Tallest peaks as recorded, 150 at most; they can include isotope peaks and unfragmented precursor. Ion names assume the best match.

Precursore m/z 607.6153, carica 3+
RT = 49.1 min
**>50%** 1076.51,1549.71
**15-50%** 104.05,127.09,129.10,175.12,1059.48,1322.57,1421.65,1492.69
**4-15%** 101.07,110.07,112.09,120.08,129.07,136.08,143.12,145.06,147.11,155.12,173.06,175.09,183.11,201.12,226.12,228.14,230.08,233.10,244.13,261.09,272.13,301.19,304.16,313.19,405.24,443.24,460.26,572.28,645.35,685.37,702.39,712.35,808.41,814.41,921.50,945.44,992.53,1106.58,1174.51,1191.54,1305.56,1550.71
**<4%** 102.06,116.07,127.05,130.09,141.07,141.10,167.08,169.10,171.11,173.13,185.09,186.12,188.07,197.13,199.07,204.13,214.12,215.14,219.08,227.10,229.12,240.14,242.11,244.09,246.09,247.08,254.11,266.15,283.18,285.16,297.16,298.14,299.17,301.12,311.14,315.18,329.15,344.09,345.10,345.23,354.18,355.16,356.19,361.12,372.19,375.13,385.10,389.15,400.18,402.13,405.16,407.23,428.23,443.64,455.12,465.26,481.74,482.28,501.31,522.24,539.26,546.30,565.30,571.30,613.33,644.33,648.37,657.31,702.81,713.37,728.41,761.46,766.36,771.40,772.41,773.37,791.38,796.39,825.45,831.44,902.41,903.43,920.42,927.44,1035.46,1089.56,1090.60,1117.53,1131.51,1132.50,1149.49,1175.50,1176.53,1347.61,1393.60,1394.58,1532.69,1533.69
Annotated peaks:
- 175.12: y1
- 304.16: y2
- 460.26: y3
- 702.39: y5
- 831.44: y6
- 481.74: y7++
- 1076.51: y8
- 1191.54: y9
- 1322.57: y10
- 1421.65: y11
- 1492.69: y12
- 1549.71: y13
- 173.06: b2
- 272.13: b3
- 329.15: b4
- 400.18: b5
- 443.24: y3-NH3
- 571.30: y4-H2O
- 572.28: y4-NH3
- 685.37: y5-NH3
- 814.41: y6-NH3
- 945.44: y7-NH3
- 1059.48: y8-NH3
- 1174.51: y9-NH3
- 1305.56: y10-NH3
- 702.81: y11-NH3++
- 1532.69: y13-NH3
- 766.36: y13-H2O++
- 254.11: b3-H2O
- 311.14: b4-H2O
- 145.06: a2
- 244.13: a3
- 372.19: a5
- 101.07: internal GA-CO
- 129.07: internal GA
- 143.12: internal AV-CO
- 171.11: internal AV
- 214.12: internal GVG
- 219.08: internal MD-CO
- 228.14: internal VGA
- 230.08: internal DN
- 233.10: internal ME-CO
- 246.09: internal NM
- 247.08: internal MD
- 261.09: internal ME
- 285.16: internal GVGA
- 361.12: internal MDN
- 375.13: internal NME
- 102.06: imm. E
- 104.05: imm. M
- 112.09: imm. R-NH3
- 1175.50: y9-NH3 13C
- 1533.69: y13-NH3 13C
- 1550.71: y13 13C
Ranking:
1. DGVGAVMDNMELERER (confidence 0.99)
Modifications: none
Formula: C72H121N23O28S2
Monoisotopic mass: 1819.8193 Da
Precursor error: +2.6 ppm
Matched intensity: 64%
Bond coverage: 13 of 15
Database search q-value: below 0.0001
Residues whose order the peaks leave open: D1-G2, L12-E13

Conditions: The sample: material: cell pellet. Proteins were proteolysed with trypsin. The instrument was Q Exactive.